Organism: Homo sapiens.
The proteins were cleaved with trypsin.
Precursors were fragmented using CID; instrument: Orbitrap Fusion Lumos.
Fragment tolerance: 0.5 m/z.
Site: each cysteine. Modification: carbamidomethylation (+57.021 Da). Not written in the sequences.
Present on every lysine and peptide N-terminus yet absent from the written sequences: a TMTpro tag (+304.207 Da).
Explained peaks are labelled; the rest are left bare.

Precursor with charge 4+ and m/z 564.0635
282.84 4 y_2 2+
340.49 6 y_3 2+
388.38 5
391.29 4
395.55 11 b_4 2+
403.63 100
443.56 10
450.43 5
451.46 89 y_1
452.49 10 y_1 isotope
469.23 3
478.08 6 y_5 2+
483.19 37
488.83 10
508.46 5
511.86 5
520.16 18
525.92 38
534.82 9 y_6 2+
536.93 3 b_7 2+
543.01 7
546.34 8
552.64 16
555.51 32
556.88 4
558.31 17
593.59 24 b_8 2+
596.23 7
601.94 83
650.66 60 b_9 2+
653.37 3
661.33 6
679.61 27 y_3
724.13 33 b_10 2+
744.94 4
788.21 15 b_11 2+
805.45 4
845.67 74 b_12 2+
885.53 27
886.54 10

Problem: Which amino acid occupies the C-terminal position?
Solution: K, lysine.

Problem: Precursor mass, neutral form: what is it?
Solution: 2252.225 Da, where the mass equals 4 times (m/z − 1.00728).

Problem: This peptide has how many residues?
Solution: 14 residues.

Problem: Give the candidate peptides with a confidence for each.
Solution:
1. ACPRPEGLNFQDLK	99%

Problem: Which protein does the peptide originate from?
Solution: Replication protein A 32 kDa subunit (RPA2, P15927), residues 218 to 231.